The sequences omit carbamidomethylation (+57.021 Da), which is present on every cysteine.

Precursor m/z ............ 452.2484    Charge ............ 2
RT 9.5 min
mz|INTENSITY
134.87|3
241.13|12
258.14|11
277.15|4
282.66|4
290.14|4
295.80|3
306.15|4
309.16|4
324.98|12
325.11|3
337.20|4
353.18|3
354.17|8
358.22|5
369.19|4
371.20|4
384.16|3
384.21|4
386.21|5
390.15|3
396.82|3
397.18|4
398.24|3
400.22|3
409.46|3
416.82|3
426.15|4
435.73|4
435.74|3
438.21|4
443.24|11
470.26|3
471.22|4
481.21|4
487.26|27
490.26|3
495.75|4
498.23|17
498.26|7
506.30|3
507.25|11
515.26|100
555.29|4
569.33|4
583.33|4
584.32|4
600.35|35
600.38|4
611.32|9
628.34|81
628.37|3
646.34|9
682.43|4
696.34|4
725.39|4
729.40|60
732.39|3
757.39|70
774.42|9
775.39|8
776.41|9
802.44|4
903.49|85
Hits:
1. TRQELEK 99%
PTMs: none | Formula: C37H66N12O14 | Theoretical neutral mass: 902.4821 Da | Intensity explained: 60% | Bond coverage: 6 of 6 | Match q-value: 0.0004 | Order taken from the database: none
Fragment ions:
- b2-NH3, 241.13
- y2-H2O, 258.14
- a3, 358.22
- b3-NH3, 369.19
- b3, 386.21
- precursor-H2O^2, 443.24
- a4, 487.26
- b4-NH3, 498.23
- b4, 515.26
- b5-NH3, 611.32
- b5, 628.34
- y5, 646.34
- b6, 757.39
- y6, 802.44
- precursor, 903.49

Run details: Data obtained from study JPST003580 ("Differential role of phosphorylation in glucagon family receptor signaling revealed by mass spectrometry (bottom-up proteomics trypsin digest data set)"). Sample: Homo sapiens. Recorded for this sample: strain: FreeStyle 293-F; material: cells; treatment: vehicle (DMSO); time: 10 min. The peptides result from digestion with trypsin.